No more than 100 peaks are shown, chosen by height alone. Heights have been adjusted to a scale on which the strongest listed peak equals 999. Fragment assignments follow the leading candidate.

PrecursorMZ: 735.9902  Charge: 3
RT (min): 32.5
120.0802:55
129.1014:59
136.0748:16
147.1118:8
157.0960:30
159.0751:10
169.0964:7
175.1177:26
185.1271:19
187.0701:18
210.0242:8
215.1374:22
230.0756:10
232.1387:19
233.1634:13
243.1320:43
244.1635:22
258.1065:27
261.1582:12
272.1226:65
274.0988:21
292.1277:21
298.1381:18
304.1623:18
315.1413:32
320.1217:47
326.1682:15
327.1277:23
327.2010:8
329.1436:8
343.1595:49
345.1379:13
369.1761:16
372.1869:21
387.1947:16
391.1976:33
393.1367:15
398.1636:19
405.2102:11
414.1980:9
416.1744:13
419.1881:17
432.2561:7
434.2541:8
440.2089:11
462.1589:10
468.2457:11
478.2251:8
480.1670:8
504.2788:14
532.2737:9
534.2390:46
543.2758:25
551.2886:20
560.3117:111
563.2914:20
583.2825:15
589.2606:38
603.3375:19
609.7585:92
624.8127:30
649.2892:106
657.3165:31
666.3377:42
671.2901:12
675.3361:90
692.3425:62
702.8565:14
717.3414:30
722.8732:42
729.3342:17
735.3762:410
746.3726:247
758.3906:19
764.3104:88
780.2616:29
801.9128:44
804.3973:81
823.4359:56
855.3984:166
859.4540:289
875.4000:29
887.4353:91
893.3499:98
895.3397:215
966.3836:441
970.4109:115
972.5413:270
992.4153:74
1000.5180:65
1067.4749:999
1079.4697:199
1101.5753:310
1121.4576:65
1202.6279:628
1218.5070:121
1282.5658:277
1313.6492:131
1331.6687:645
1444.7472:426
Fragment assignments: 120.0802 imm(F), 136.0748 imm(Y), 175.1177 y1, 292.1277 a3, 304.1623 GFV internal, 320.1217 b3, 327.2010 VLN internal, 343.1595 LND internal, 391.1976 a4, 393.1367 NDY internal, 419.1881 b4, 434.2541 y3, 480.1670 NDYS internal, 504.2788 a5, 532.2737 b5, 534.2390 y8++, 563.2914 y4, 589.2606 y9-H2O++, 692.3425 y5, 855.3984 y6, 970.4109 y7, 1067.4749 y8, 1282.5658 y10
Call: N(+0.98)GFVLNDYSQPDYEEMKR
Confidence: very likely
Elemental formula: C96H140N24O34S
Theoretical neutral mass: 2204.9684 Da
Share of listed intensity explained: 24%
Bond coverage: 11 of 17
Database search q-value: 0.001
Protein match: Uncharacterized protein (PPAR00522_LOCUS15330, A0A7S0YPK2)
Residues: 124-141
Observed mass: 2204.949 Da

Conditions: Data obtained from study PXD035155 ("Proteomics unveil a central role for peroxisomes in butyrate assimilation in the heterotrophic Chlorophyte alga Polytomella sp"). The sample originates from Polytomella sp. SAG 198.80. Peptides were produced with trypsin as the protease. Instrument for these spectra: Q Exactive HF.